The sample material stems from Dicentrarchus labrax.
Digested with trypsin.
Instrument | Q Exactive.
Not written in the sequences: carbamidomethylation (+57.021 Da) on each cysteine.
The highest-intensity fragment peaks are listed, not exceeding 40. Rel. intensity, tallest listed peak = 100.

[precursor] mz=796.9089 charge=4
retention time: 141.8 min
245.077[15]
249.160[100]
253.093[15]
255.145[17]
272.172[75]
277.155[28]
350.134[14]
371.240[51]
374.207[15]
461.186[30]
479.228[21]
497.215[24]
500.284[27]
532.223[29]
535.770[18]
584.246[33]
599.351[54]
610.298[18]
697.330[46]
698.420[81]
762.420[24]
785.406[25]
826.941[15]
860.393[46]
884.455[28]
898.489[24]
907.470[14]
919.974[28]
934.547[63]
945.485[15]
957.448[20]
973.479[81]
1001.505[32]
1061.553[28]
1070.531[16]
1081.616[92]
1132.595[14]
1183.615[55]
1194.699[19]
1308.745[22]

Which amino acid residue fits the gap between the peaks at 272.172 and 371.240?
The gap amounts to 99.068; the matching residue is valine (V) at residue mass 99.068.

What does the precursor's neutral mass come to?
3183.606 Da, calculated as (m/z − 1.00728) × 4.

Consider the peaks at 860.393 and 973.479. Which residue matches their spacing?
The match is leucine or isoleucine (L/I): gap 113.086, residue mass 113.084.

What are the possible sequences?
YISPFHDIPIYADESQNIFHVVVEVPR
Confidence in the match: secure, 99%

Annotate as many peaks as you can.
272.172 [y2+], 371.240 [y3+], 500.284 [y4+], 599.351 [y5+], 698.420 [y6+], 934.547 [y8+], 1081.616 [y9+], 1194.699 [y10+], 1308.745 [y11+], 762.420 [y13++], 826.941 [y14++], 884.455 [y15++], 919.974 [y16++], 1001.505 [y17++], 277.155 [b2+], 860.393 [b7+], 973.479 [b8+], 1070.531 [b9+], 535.770 [b9++], 1183.615 [b10+], 255.145 [y2-NH3+], 249.160 [a2+], 945.485 [a8+], 245.077 [int DE], 253.093 [int HD], 350.134 [int YAD], 374.207 [int PIY], 497.215 [int PFHD], 610.298 [int PFHDI]

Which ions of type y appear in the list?
y2, y3, y4, y5, y6, y8, y9, y10, y11, y13, y14, y15, y16 and y17.

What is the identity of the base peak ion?
The peak at m/z 249.160 belongs to a2+, i.e. the first 2 residues (YI), charge 1+, minus CO.

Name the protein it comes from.
inorganic diphosphatase (ppa1b, A0A8C4ELL5), residues 40 to 66.

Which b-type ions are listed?
b2, b7, b8, b9 and b10.